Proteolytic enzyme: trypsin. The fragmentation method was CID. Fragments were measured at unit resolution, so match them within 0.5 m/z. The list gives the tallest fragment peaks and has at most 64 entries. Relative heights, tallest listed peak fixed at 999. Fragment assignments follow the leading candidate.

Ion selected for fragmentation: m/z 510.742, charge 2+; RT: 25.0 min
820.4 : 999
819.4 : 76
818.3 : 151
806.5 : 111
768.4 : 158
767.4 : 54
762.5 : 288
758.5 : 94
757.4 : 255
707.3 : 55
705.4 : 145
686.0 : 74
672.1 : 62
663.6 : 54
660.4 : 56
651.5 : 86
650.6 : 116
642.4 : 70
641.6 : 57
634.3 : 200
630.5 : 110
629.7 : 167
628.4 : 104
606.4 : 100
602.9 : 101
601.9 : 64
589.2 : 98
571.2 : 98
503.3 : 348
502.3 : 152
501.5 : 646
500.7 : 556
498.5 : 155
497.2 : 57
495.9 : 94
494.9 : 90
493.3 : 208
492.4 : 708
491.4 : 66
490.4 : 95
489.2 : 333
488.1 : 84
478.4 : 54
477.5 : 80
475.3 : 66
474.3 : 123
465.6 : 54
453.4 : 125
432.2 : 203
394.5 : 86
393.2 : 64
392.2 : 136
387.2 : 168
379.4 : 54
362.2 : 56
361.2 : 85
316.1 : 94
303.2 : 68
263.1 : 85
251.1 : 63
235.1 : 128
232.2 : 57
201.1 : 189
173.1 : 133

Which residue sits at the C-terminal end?
It is arginine (R).

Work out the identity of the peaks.
* 232.2 = y2
* 361.2 = y3
* 432.2 = y4
* 503.3 = y5
* 634.3 = y6
* 705.4 = y7
* 820.4 = y8
* 201.1 = b2
* 316.1 = b3
* 387.2 = b4
* 589.2 = b6
* 660.4 = b7
* 571.2 = b6-H2O
* 642.4 = b7-H2O
* 173.1 = a2
* 501.5 = prec-H2O 2+

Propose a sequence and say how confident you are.
TVDAMAAEGR, 0.99

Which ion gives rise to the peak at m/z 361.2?
m/z 361.2 is labelled y3, which refers to the last 3 residues (EGR), charge 1+.

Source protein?
Phosphoribosylamine--glycine ligase (purD, A0A1M6BD27, Butyrivibrio fibrisolvens), residues 254 to 263; it is shared, with other genes numbering 2.